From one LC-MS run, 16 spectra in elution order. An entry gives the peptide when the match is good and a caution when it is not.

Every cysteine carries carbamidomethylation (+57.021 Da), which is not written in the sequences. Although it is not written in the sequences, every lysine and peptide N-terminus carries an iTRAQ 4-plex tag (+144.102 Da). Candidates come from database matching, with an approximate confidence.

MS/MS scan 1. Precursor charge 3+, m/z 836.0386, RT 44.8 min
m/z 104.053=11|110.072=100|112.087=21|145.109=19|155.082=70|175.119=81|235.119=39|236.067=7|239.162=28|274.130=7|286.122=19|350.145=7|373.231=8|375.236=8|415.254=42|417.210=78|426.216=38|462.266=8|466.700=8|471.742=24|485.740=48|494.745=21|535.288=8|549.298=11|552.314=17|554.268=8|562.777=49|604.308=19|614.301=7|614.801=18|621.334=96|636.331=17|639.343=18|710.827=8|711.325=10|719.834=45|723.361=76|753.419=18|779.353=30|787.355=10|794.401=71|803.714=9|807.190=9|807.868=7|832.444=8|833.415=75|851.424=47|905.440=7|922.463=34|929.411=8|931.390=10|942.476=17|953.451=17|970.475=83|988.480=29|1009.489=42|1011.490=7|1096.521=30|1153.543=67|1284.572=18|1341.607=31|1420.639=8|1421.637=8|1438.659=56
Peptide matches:
- NRHS[+79.9663]PDHPGMGSSQASSSSSLR (high)
Chemical formula: C93[13C]3H157N35[15N]O39PS
Matched peaks: 175.119 y1 | 375.236 y3 | 462.266 y4 | 549.298 y5 | 636.331 y6 | 723.361 y7 | 794.401 y8 | 922.463 y9 | 1009.489 y10 | 1096.521 y11 | 1153.543 y12 | 1341.607 y14 | 1438.659 y15 | 719.834 y15++ | 415.254 b2 | 552.314 b3 | 931.390 b6 | 905.440 y9-NH3 | 1420.639 y15-H2O | 1421.637 y15-NH3 | 710.827 y15-H2O++ | 711.325 y15-NH3++ | 779.353 y16-H2O++ | 535.288 b3-NH3 | 621.334 b4-H3PO4 | 833.415 b6-H3PO4 | 417.210 b6-H3PO4++ | 970.475 b7-H3PO4 | 485.740 b7-H3PO4++ | 562.777 b9-H3PO4++ | 807.868 b14-H3PO4++ | 155.082 internal PG | 235.119 internal HP | 286.122 internal PGM | 350.145 internal PDH | 104.053 imm(M) | 110.072 imm(H) | 112.087 imm(R-NH3) | 145.109 tag ion

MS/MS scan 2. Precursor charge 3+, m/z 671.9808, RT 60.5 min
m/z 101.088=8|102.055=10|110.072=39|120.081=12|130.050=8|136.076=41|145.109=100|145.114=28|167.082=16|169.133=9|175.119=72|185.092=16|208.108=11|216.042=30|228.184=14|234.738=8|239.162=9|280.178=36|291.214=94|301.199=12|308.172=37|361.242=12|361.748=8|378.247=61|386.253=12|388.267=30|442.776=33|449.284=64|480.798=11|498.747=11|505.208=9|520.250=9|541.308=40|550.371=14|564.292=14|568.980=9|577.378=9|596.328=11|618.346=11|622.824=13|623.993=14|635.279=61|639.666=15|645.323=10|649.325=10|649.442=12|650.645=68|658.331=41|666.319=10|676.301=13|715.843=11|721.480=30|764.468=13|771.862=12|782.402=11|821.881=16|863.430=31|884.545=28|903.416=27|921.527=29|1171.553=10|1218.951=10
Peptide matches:
- YM[+15.9949]EDSTY[+79.9663]YKASK (medium)
- YM[+15.9949]EDS[+79.9663]TYYKASK (very low)
- YM[+15.9949]EDST[+79.9663]YYKASK (very low)
Same sequence; the site is what is uncertain.
Matched peaks (best match): 291.214 y1 | 378.247 y2 | 449.284 y3 | 721.480 y4 | 361.242 y4++ | 884.545 y5 | 442.776 y5++ | 564.292 y6++ | 658.331 y8++ | 715.843 y9++ | 308.172 b1 | 649.325 y8-H2O++ | 520.250 b3-CH4SO | 635.279 b4-CH4SO | 280.178 a1 | 650.645 prec-CH4SO+++ | 102.055 imm(E) | 136.076 imm(Y) | 216.042 imm(Y(ph)) | 145.109 tag ion

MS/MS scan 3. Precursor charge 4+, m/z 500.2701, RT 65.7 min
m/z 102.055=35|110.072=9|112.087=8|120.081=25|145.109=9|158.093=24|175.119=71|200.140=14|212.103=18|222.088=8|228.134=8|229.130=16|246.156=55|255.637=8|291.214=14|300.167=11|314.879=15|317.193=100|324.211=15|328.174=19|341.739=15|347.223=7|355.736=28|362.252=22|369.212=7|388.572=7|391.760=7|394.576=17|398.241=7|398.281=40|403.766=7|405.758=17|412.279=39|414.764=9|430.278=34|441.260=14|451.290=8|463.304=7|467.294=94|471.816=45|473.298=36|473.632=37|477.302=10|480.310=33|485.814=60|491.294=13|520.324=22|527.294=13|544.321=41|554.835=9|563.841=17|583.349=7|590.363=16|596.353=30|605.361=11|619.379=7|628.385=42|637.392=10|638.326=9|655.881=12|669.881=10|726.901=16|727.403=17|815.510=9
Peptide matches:
- RKHLFS[+79.9663]STENLAAR (medium)
- RKHLFSS[+79.9663]TENLAAR (very low)
Same sequence; the site is what is uncertain.
Matched peaks (best match): 175.119 y1 | 246.156 y2 | 317.193 y3 | 430.278 y4 | 544.321 y5 | 355.736 b3++ | 412.279 b4++ | 485.814 b5++ | 324.211 b5+++ | 158.093 y1-NH3 | 229.130 y2-NH3 | 300.167 y3-NH3 | 527.294 y5-NH3 | 347.223 b3-NH3++ | 403.766 b4-NH3++ | 477.302 b5-NH3++ | 520.324 b6-H3PO4++ | 563.841 b7-H3PO4++ | 200.140 internal NL-CO | 228.134 internal NL | 102.055 imm(E) | 110.072 imm(H) | 112.087 imm(R-NH3) | 120.081 imm(F) | 145.109 tag ion

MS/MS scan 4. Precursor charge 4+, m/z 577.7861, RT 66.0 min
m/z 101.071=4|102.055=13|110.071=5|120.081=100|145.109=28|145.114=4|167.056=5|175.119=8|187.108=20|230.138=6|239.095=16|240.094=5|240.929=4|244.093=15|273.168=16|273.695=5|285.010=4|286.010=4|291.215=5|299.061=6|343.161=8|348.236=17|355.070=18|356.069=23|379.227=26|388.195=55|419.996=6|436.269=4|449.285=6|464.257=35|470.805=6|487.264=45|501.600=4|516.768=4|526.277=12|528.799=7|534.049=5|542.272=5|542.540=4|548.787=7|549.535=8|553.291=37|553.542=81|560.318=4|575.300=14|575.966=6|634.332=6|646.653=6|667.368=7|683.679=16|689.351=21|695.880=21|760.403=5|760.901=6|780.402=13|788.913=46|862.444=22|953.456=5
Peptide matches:
- QDVFGEGS[+79.9663]EERKETGK (fairly high)
- QDVFGEGSEERKET[+79.9663]GK (very low)
Same sequence; the site is what is uncertain.
Chemical formula: C86[13C]9H155N25[15N]3O36P
Matched peaks (best match): 291.215 y1 | 348.236 y2 | 449.285 y3 | 379.227 y7+++ | 273.168 b1 | 388.195 b2 | 487.264 b3 | 634.332 b4 | 560.318 y4-H2O | 667.368 y9-H3PO4++ | 695.880 y10-H3PO4++ | 760.403 y11-H3PO4++ | 788.913 y12-H3PO4++ | 862.444 y13-H3PO4++ | 553.291 prec-H3PO4++++ | 244.093 internal GEG | 101.071 imm(Q) | 102.055 imm(E) | 120.081 imm(F) | 145.109 tag ion | 553.542 prec-H3PO4++++ isotope | 760.901 y11-H3PO4++ isotope

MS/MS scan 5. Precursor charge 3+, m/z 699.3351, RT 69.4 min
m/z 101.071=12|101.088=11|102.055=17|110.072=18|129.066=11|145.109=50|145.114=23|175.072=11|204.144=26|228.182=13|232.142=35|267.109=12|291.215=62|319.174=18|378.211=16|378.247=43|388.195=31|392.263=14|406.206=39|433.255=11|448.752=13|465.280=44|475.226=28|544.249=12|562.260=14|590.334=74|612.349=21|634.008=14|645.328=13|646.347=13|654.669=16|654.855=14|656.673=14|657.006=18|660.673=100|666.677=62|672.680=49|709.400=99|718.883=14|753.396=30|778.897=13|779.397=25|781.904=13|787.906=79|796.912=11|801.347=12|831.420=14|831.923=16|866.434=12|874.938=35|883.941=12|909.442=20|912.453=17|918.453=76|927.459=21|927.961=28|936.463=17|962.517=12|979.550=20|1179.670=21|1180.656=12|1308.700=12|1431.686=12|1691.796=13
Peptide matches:
- SSSSS[+79.9663]QESLNRPFSSK (fairly high)
- SSSS[+79.9663]SQESLNRPFSSK (very low)
Same sequence; the site is what is uncertain.
Chemical formula: C78[13C]6H139N24[15N]2O34P
Matched peaks (best match): 291.215 y1 | 378.247 y2 | 465.280 y3 | 612.349 y4 | 709.400 y5 | 433.255 y6++ | 979.550 y7 | 1179.670 y9 | 590.334 y9++ | 1308.700 y10 | 654.855 y10++ | 718.883 y11++ | 232.142 b1 | 319.174 b2 | 406.206 b3 | 962.517 y7-NH3 | 646.347 y10-NH3++ | 753.396 y12-H3PO4++ | 796.912 y13-H3PO4++ | 883.941 y15-H3PO4++ | 388.195 b3-H2O | 475.226 b4-H2O | 562.260 b5-H3PO4 | 204.144 a1 | 378.211 a3 | 666.677 prec-H3PO4+++ | 175.072 internal SS | 101.071 imm(Q) | 102.055 imm(E) | 145.109 tag ion

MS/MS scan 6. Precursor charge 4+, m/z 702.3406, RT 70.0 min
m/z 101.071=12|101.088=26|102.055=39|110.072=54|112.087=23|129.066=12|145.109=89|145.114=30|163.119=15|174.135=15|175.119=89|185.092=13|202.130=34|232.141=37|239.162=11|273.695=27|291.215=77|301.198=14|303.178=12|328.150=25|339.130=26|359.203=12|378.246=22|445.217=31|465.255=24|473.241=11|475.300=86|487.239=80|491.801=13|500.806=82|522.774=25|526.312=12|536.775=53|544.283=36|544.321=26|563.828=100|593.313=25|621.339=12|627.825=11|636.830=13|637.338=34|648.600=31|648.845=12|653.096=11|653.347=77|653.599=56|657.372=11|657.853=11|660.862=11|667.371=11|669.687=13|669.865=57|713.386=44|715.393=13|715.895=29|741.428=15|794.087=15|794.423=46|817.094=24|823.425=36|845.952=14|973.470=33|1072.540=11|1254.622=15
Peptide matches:
- SPERTEEVLSPDGS[+79.9663]PSKS[+79.9663]PSK (medium)
- SPERTEEVLS[+79.9663]PDGSPSKS[+79.9663]PSK (very low)
Same sequence; the site is what is uncertain.
Matched peaks (best match): 291.215 y1 | 378.246 y2 | 475.300 y3 | 232.141 b1 | 973.470 b7 | 487.239 b7++ | 1072.540 b8 | 536.775 b8++ | 593.313 b9++ | 636.830 b10++ | 544.321 y4-H3PO4 | 500.806 y7-H3PO4++ | 627.825 b10-H2O++ | 301.198 a2 | 102.055 imm(E) | 112.087 imm(R-NH3) | 145.109 tag ion

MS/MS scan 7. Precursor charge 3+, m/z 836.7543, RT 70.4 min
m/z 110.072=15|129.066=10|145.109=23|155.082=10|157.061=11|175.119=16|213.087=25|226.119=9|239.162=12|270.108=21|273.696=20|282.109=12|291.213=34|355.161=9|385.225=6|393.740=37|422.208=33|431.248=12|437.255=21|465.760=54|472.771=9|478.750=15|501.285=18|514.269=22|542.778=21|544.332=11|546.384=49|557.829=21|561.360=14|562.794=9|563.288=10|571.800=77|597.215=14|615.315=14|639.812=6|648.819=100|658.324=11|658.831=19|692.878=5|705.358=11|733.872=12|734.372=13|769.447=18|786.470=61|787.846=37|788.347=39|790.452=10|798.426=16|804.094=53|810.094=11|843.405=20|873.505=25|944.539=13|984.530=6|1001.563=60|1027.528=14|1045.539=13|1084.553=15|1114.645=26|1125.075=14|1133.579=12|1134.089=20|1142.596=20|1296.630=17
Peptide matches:
- S[+79.9663]AASREDLAGPDIGASPQGGRK (medium)
- SAAS[+79.9663]REDLAGPDIGASPQGGRK (very low)
Same sequence; the site is what is uncertain.
Matched peaks (best match): 291.213 y1 | 561.360 y4 | 786.470 y6 | 393.740 y6++ | 873.505 y7 | 437.255 y7++ | 944.539 y8 | 472.771 y8++ | 1001.563 y9 | 501.285 y9++ | 1114.645 y10 | 557.829 y10++ | 984.530 y18++ | 544.332 y4-NH3 | 769.447 y6-NH3 | 385.225 y6-NH3++ | 843.405 b7-H3PO4 | 422.208 b7-H3PO4++ | 478.750 b8-H3PO4++ | 1027.528 b9-H3PO4 | 514.269 b9-H3PO4++ | 1084.553 b10-H3PO4 | 542.778 b10-H3PO4++ | 1296.630 b12-H3PO4 | 648.819 b12-H3PO4++ | 705.358 b13-H3PO4++ | 733.872 b14-H3PO4++ | 804.094 prec-H3PO4+++ | 129.066 internal AG | 155.082 internal GP | 213.087 internal PD | 226.119 internal PQ | 270.108 internal GPD | 145.109 tag ion | 734.372 b14-H3PO4++ isotope

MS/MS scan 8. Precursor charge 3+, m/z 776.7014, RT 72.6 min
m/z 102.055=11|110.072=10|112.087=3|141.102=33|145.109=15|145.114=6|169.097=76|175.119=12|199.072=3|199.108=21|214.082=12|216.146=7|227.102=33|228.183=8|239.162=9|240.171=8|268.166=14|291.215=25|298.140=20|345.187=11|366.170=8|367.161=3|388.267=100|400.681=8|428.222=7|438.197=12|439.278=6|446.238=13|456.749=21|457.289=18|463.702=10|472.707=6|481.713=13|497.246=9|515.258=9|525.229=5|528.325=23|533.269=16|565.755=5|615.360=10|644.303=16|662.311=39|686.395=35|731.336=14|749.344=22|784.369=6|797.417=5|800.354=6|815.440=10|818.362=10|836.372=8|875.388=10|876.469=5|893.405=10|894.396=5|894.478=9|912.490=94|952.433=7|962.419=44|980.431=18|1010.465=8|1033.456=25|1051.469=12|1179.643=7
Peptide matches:
- AETSESSGSAPAVPEASAS[+79.9663]PK (high)
Chemical formula: C88[13C]6H155N24[15N]2O40P
Matched peaks: 291.215 y1 | 388.267 y2 | 784.369 y6 | 1010.465 y8 | 216.146 b1 | 345.187 b2 | 446.238 b3 | 533.269 b4 | 662.311 b5 | 749.344 b6 | 836.372 b7 | 893.405 b8 | 980.431 b9 | 1051.469 b10 | 457.289 y3-H3PO4 | 528.325 y4-H3PO4 | 615.360 y5-H3PO4 | 686.395 y6-H3PO4 | 815.440 y7-H3PO4 | 912.490 y8-H3PO4 | 456.749 y8-H3PO4++ | 1179.643 y11-H3PO4 | 428.222 b3-H2O | 515.258 b4-H2O | 644.303 b5-H2O | 731.336 b6-H2O | 818.362 b7-H2O | 875.388 b8-H2O | 962.419 b9-H2O | 1033.456 b10-H2O | 952.433 a9 | 141.102 internal AP-CO | 169.097 internal AP | 199.108 internal PE-CO | 227.102 internal PE | 268.166 internal PAV | 298.140 internal PEA | 102.055 imm(E) | 145.109 tag ion

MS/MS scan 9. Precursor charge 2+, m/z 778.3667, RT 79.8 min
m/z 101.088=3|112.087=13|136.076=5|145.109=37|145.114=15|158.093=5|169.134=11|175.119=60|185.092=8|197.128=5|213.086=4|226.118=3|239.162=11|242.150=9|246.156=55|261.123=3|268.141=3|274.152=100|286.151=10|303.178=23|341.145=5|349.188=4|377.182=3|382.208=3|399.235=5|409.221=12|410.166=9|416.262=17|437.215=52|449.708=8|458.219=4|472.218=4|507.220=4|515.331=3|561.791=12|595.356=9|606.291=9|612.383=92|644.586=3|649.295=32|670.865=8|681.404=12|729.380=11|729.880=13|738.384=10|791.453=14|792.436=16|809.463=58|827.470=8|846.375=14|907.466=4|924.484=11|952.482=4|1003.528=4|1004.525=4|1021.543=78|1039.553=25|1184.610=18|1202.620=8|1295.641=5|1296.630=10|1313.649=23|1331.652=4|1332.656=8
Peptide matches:
- EYPDQS[+79.9663]PVLQR (high)
Chemical formula: C62[13C]3H103N17[15N]O24P
Matched peaks: 175.119 y1 | 303.178 y2 | 416.262 y3 | 515.331 y4 | 612.383 y5 | 274.152 b1 | 437.215 b2 | 649.295 b4 | 158.093 y1-NH3 | 286.151 y2-NH3 | 399.235 y3-NH3 | 595.356 y5-NH3 | 681.404 y6-H3PO4 | 809.463 y7-H3PO4 | 924.484 y8-H3PO4 | 1021.543 y9-H3PO4 | 1184.610 y10-H3PO4 | 846.375 b6-H3PO4 | 246.156 a1 | 409.221 a2 | 729.380 prec-H3PO4++ | 169.134 internal PV-CO | 185.092 internal PD-CO | 197.128 internal PV | 213.086 internal PD | 242.150 internal LQ | 261.123 internal YP | 341.145 internal PDQ | 112.087 imm(R-NH3) | 136.076 imm(Y) | 145.109 tag ion | 729.880 prec-H3PO4++ isotope

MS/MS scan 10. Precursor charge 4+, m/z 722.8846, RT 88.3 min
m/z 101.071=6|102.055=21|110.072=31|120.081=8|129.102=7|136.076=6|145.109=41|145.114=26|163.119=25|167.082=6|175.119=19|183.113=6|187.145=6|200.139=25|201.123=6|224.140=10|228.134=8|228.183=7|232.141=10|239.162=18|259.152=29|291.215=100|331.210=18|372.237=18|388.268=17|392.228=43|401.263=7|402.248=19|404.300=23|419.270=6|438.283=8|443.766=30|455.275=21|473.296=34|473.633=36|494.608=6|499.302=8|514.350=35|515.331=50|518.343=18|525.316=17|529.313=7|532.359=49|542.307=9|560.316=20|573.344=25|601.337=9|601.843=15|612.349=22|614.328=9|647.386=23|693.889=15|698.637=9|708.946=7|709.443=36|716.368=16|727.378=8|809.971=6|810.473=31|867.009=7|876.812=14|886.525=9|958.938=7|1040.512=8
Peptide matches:
- NLTSSS[+79.9663]LNDISDKPEKDQLK (low)
- NLTSS[+79.9663]SLNDISDKPEKDQLK (low)
- NLT[+79.9663]SSSLNDISDKPEKDQLK (very low)
Same sequence; the site is what is uncertain.
Matched peaks (best match): 291.215 y1 | 404.300 y2 | 532.359 y3 | 647.386 y4 | 573.344 y7++ | 709.443 y8++ | 473.296 y8+++ | 810.473 y10++ | 867.009 y11++ | 259.152 b1 | 372.237 b2 | 560.316 b4 | 514.350 y3-H2O | 515.331 y3-NH3 | 455.275 b3-H2O | 542.307 b4-H2O | 716.368 b6-H3PO4 | 183.113 internal IS-H2O | 200.139 internal LN-CO | 201.123 internal IS | 228.134 internal LN | 402.248 internal EK | 499.302 internal KPE | 614.328 internal DKPE | 101.071 imm(Q) | 102.055 imm(E) | 145.109 tag ion | 473.633 y8+++ isotope

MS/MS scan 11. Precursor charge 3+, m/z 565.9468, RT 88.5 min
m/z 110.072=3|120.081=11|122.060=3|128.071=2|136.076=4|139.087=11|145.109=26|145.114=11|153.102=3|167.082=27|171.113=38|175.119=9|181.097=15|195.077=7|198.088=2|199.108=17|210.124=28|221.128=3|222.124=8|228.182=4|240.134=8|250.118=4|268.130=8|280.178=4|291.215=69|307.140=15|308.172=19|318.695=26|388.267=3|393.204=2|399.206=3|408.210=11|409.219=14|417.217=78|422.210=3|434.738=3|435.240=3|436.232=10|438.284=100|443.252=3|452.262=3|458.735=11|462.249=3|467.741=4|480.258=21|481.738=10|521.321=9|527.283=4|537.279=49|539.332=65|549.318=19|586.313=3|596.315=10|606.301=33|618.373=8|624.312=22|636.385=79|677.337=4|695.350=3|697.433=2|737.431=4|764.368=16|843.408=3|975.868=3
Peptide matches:
- YTAGSAS[+79.9663]PTPTFK (high)
Chemical formula: C68[13C]6H115N16[15N]2O25P
Matched peaks: 291.215 y1 | 438.284 y2 | 539.332 y3 | 636.385 y4 | 318.695 y4++ | 737.431 y5 | 308.172 b1 | 409.219 b2 | 480.258 b3 | 537.279 b4 | 624.312 b5 | 695.350 b6 | 521.321 y3-H2O | 618.373 y4-H2O | 462.249 b3-H2O | 606.301 b5-H2O | 677.337 b6-H2O | 764.368 b7-H3PO4 | 280.178 a1 | 452.262 a3 | 596.315 a5 | 171.113 internal PT-CO | 181.097 internal PT-H2O | 199.108 internal PT | 120.081 imm(F) | 136.076 imm(Y) | 145.109 tag ion

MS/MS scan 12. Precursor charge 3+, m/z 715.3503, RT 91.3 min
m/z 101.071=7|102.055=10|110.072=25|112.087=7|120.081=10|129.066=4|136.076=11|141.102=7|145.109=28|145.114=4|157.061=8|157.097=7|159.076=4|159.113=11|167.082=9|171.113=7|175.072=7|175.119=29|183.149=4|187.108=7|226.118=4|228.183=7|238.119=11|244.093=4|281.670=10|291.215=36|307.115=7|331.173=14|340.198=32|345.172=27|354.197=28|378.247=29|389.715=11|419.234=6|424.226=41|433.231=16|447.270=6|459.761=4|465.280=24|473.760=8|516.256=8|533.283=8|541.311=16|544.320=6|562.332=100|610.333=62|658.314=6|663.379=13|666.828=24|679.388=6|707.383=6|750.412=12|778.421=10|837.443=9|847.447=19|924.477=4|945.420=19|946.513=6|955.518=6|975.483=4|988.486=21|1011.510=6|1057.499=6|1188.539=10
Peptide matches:
- DAPIS[+79.9663]PASVASSSSTPSSK (high)
Chemical formula: C81[13C]6H147N22[15N]2O36P
Matched peaks: 291.215 y1 | 378.247 y2 | 465.280 y3 | 562.332 y4 | 281.670 y4++ | 663.379 y5 | 750.412 y6 | 837.443 y7 | 924.477 y8 | 1011.510 y9 | 331.173 b2 | 541.311 b4 | 447.270 y3-H2O | 544.320 y4-H2O | 610.333 b5-H3PO4 | 707.383 b6-H3PO4 | 778.421 b7-H3PO4 | 945.420 b8-H2O | 157.061 internal SS-H2O | 159.076 internal AS | 159.113 internal SV-CO | 171.113 internal VA | 175.072 internal SS | 187.108 internal SV | 145.109 tag ion

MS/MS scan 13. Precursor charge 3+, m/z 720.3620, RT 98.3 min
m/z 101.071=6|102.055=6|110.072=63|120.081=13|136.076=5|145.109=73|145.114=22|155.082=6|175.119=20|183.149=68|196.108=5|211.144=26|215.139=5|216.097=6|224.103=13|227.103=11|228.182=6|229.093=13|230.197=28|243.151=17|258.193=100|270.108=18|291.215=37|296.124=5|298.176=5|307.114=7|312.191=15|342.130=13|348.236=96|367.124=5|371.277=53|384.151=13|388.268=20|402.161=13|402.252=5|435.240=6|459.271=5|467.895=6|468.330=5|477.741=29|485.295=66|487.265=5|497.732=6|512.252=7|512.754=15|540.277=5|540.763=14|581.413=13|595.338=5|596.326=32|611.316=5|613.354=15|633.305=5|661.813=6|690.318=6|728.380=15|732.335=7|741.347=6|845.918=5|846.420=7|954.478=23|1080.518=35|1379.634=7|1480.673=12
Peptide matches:
- LIPITGGNAGS[+79.9663]PEDQHGK (high)
Chemical formula: C84[13C]6H148N25[15N]2O32P
Matched peaks: 291.215 y1 | 348.236 y2 | 485.295 y3 | 243.151 y3++ | 613.354 y4 | 728.380 y5 | 954.478 y7 | 477.741 y7++ | 258.193 b1 | 371.277 b2 | 468.330 b3 | 581.413 b4 | 595.338 y4-H2O | 596.326 y4-NH3 | 512.252 y8-H3PO4++ | 1080.518 y9-H3PO4 | 540.763 y9-H3PO4++ | 633.305 y11-H3PO4++ | 661.813 y12-H3PO4++ | 1379.634 y13-H3PO4 | 690.318 y13-H3PO4++ | 845.918 y16-H3PO4++ | 230.197 a1 | 183.149 internal IP-CO | 211.144 internal IP | 215.139 internal IT | 216.097 internal TGG | 227.103 internal PE | 229.093 internal GGN | 312.191 internal PIT | 342.130 internal PED | 540.277 internal PITGGN | 101.071 imm(Q) | 102.055 imm(E) | 110.072 imm(H) | 145.109 tag ion | 846.420 y16-H3PO4++ isotope

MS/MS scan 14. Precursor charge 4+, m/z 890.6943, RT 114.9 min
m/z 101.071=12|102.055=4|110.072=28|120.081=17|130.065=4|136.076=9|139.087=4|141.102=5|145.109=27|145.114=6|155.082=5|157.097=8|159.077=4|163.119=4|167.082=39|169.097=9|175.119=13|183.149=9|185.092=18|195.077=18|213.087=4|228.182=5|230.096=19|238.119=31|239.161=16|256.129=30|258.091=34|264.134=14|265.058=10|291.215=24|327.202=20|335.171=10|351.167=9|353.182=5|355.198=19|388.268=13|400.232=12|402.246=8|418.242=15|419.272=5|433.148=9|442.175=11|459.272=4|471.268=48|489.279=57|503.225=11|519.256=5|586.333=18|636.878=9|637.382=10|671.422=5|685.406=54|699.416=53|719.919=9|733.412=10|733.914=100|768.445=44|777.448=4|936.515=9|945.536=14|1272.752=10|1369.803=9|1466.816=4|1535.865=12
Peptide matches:
- VSSAPIPCPS[+79.9663]PSPAPSAVPS[+79.9663]PPKNVAAEQK (low)
- VSSAPIPCPSPS[+79.9663]PAPSAVPS[+79.9663]PPKNVAAEQK (very low)
Same sequence; the site is what is uncertain.
Matched peaks (best match): 291.215 y1 | 419.272 y2 | 1272.752 y9 | 636.878 y9++ | 1369.803 y10 | 685.406 y10++ | 418.242 b3 | 489.279 b4 | 586.333 b5 | 699.416 b6 | 402.246 y2-NH3 | 719.919 y11-H3PO4++ | 1535.865 y12-H3PO4 | 768.445 y12-H3PO4++ | 945.536 y16-H3PO4++ | 400.232 b3-H2O | 471.268 b4-H2O | 671.422 a6 | 238.119 internal SAP-H2O | 256.129 internal SAP | 353.182 internal PSPA | 355.198 internal PSAV | 101.071 imm(Q) | 102.055 imm(E) | 145.109 tag ion | 637.382 y9++ isotope

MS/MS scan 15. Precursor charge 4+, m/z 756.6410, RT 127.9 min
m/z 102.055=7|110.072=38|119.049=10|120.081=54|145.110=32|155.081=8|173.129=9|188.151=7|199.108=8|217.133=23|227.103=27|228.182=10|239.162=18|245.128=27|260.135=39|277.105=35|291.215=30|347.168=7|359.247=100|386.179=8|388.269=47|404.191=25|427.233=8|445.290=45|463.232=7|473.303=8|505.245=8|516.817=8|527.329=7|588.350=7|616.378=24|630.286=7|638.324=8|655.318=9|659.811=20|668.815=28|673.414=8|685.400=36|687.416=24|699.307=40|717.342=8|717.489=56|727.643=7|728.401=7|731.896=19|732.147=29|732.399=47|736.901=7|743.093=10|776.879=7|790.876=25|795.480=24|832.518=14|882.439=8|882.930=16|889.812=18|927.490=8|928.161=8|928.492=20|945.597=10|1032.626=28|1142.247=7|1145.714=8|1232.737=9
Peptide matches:
- DSGPES[+79.9663]PGRTPEPFLSLSLDKGPK (high)
Chemical formula: C122[13C]9H212N32[15N]3O44P
Matched peaks: 291.215 y1 | 388.269 y2 | 445.290 y3 | 717.489 y4 | 359.247 y4++ | 832.518 y5 | 945.597 y6 | 473.303 y6++ | 1032.626 y7 | 516.817 y7++ | 1145.714 y8 | 1232.737 y9 | 673.414 y10++ | 795.480 y12++ | 743.093 y18+++ | 260.135 b1 | 347.168 b2 | 404.191 b3 | 630.286 b5 | 386.179 b3-H2O | 699.307 b6-H3PO4 | 505.245 b9-H3PO4++ | 668.815 b12-H3PO4++ | 717.342 b13-H3PO4++ | 790.876 b14-H3PO4++ | 732.147 prec-H3PO4++++ | 155.081 internal GP | 199.108 internal TP | 217.133 internal PF-CO | 227.103 internal PE | 245.128 internal PF | 588.350 internal SLDK | 638.324 internal PGRTPE | 102.055 imm(E) | 120.081 imm(F) | 145.110 tag ion | 732.399 prec-H3PO4++++ isotope

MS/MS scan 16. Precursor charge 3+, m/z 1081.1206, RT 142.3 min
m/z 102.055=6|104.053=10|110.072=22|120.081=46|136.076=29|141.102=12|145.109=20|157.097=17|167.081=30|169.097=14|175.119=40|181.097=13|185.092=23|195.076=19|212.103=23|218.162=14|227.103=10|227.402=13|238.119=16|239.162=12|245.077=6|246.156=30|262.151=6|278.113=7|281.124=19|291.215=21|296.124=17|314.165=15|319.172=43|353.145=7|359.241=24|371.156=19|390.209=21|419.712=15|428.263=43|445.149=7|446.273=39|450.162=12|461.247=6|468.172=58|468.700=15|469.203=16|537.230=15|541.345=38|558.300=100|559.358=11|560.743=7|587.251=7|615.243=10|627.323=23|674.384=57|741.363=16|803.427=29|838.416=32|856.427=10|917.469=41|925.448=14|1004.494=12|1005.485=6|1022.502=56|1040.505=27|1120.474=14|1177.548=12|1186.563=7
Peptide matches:
- TISIDENMEPS[+79.9663]PTGDFYPSPNS[+79.9663]PAAGSR (fairly high)
- TISIDENMEPSPT[+79.9663]GDFYPSPNS[+79.9663]PAAGSR (very low)
Same sequence; the site is what is uncertain.
Chemical formula: C129[13C]3H203N34[15N]O54P2S
Matched peaks (best match): 175.119 y1 | 262.151 y2 | 319.172 y3 | 390.209 y4 | 461.247 y5 | 558.300 y6 | 468.700 y9++ | 1120.474 y11 | 560.743 y11++ | 246.156 b1 | 359.241 b2 | 446.273 b3 | 559.358 b4 | 674.384 b5 | 803.427 b6 | 917.469 b7 | 1177.548 b9 | 627.323 y7-H3PO4 | 314.165 y7-H3PO4++ | 741.363 y8-H3PO4 | 838.416 y9-H3PO4 | 419.712 y9-H3PO4++ | 925.448 y10-H3PO4 | 1022.502 y11-H3PO4 | 428.263 b3-H2O | 541.345 b4-H2O | 218.162 a1 | 141.102 internal PA-CO | 157.097 internal PS-CO | 167.081 internal PS-H2O | 169.097 internal PA | 185.092 internal PS | 212.103 internal PN | 227.103 internal EP | 245.077 internal DE | 371.156 internal PTGD | 102.055 imm(E) | 104.053 imm(M) | 120.081 imm(F) | 136.076 imm(Y) | 145.109 tag ion | 469.203 y9++ isotope

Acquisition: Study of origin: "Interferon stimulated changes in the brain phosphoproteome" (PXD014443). Sample: Mus musculus. The study asks how type I interferon (IFN-α) changes protein phosphorylation in the brain. Primary mouse microglia and astrocytes were treated with IFN-α for 0, 5, 15 and 30 min, and cerebella of transgenic GIFN39 mice with brain-targeted IFN-α production were compared with wild-type mice. Conditions were multiplexed with isobaric labels, and peptides were split into phospho-enriched and non-phosphorylated populations with HILIC fractionation. Urea/thiourea lysis, reduction/alkylation, trypsin digestion, 4-plex iTRAQ labelling, phosphopeptide enrichment into single, multi and non-phosphorylated pools, offline HILIC fractionation (10 fractions), DDA on Q Exactive Plus. The sample: material: primary astrocytes; extract: singly phosphorylated peptides; fraction: 2. Proteins were subjected to digestion with trypsin.